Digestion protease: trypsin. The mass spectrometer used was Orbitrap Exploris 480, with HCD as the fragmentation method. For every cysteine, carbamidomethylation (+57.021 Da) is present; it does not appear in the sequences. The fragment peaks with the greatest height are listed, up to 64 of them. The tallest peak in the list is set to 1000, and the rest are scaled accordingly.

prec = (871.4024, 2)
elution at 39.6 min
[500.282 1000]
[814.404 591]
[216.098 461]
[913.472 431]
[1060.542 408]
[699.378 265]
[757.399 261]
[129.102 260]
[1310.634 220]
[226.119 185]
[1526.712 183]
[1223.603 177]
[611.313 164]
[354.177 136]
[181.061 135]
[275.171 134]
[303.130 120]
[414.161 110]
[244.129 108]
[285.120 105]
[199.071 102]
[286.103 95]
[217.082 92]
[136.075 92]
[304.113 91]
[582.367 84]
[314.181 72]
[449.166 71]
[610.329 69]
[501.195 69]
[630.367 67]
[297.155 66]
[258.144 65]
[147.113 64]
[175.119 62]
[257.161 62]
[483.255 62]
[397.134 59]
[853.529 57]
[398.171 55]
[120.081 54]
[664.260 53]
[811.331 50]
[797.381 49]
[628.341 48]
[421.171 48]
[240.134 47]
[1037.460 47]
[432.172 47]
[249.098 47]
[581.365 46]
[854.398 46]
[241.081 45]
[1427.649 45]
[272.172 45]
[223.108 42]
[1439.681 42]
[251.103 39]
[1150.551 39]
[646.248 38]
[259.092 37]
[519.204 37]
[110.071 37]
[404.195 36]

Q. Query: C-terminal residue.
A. K (lysine).

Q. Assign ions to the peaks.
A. 147.113 = y1 +K, 275.171 = y2 +Q, 500.282 = y4 +PQ, 628.341 = y5 +Q, 699.378 = y6 +A, 814.404 = y7 +D, 913.472 = y8 +V, 1060.542 = y9 +F, 1223.603 = y10 +Y, 1310.634 = y11 +S, 1439.681 = y12 +E, 1526.712 = y13 +S, 216.098 = b2 +SQ, 303.130 = b3 +S, 432.172 = b4 +E, 519.204 = b5 +S, 129.102 = y1-H2O, 257.161 = y2-H2O, 258.144 = y2-NH3, 483.255 = y4-NH3, 611.313 = y5-NH3, 797.381 = y7-NH3, 199.071 = b2-NH3, 285.120 = b3-H2O, 286.103 = b3-NH3, 414.161 = b4-H2O, 501.195 = b5-H2O, 664.260 = b6-H2O, 811.331 = b7-H2O, 217.082 = SE internal, 223.108 = SY-CO internal, 226.119 = QP internal, 251.103 = SY internal, 297.155 = AQP internal, 304.113 = SES internal, 354.177 = QPQ internal, 398.171 = SYF internal, 120.081 = imm. F, 136.075 = imm. Y

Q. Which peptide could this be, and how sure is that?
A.
1. SQSESYFVDAQPQQK (confident)

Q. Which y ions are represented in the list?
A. y1, y2, y4, y5, y6, y7, y8, y9, y10, y11, y12 and y13.

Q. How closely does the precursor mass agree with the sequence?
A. The theoretical m/z is 871.4050, which gives an error of -3.0 ppm.

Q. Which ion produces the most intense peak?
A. The peak at m/z 500.282 comes from y4, that is, the last 4 residues (PQQK), charge 1+.

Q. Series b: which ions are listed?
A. b2, b3, b4 and b5.